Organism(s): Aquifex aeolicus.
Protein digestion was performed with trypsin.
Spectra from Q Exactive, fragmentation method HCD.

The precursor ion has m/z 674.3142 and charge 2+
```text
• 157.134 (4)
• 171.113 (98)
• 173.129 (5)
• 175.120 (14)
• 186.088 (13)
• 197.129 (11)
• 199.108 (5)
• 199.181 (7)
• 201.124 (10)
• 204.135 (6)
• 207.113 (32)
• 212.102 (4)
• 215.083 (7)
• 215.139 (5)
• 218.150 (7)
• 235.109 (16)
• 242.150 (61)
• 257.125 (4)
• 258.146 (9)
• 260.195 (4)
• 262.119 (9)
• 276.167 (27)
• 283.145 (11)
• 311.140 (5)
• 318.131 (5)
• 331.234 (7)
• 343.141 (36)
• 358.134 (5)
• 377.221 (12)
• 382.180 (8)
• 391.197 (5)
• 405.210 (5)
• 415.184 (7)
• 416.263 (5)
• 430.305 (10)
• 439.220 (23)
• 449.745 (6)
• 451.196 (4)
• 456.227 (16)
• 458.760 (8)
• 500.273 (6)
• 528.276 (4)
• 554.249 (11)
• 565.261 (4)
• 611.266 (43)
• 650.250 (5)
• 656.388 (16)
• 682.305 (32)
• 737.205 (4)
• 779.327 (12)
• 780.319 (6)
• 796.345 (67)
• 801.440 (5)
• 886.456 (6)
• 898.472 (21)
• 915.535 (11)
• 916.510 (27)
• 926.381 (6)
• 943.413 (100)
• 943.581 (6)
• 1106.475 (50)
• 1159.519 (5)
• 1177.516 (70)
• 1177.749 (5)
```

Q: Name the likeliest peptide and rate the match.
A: AVAYFNAGDYEK (prob. 0.99)

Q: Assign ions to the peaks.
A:
y8	943.41
b2	171.11
y10	1177.52
y7	796.35
b3	242.15
y9	1106.48
y5	611.27
int(AY-CO)	207.11
y6	682.31
y3	439.22
int(AY)	235.11
int(NA)	186.09
a4	377.22
y7-NH3	779.33
int(YF-CO)	283.15
y4	554.25
int(FN)	262.12
y2-H2O	258.15
y8-NH3	926.38
int(YF)	311.14
y10-H2O	1159.52
int(NAGD)	358.13
b4	405.21

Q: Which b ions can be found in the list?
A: b2, b3 and b4.

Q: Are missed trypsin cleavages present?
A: None present.

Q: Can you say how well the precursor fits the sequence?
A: Computed m/z 674.3144, giving -0.3 ppm error.

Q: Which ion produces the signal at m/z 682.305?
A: m/z 682.305 is assigned as y6, that is, the last 6 residues (AGDYEK), charge 1+.